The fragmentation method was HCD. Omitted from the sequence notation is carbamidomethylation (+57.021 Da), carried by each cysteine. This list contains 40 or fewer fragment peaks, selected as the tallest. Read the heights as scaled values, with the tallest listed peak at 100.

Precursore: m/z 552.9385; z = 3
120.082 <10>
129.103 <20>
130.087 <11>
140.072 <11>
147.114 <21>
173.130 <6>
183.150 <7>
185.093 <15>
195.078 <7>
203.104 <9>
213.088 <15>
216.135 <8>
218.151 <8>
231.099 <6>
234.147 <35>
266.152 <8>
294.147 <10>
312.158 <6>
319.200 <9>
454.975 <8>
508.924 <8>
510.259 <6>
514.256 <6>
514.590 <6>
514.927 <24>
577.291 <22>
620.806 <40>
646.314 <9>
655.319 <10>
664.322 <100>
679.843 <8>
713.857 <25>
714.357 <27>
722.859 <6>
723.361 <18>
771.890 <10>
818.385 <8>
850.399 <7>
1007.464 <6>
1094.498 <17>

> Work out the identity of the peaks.
664.322 -> y11++, 620.806 -> y10++, 234.147 -> y2, 714.357 -> y12++ M+1, 713.857 -> y12++, 577.291 -> y9++, 147.114 -> y1, 129.103 -> y1-H2O, 213.088 -> b2-H2O, 130.087 -> y1-NH3, 655.319 -> y11-H2O++, 120.082 -> imm(F), 203.104 -> a2, 216.135 -> y2-H2O, 850.399 -> y7, 231.099 -> b2, 510.259 -> y4, 312.158 -> b3-H2O

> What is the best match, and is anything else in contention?
* ETVSSFRPNEFESK	very high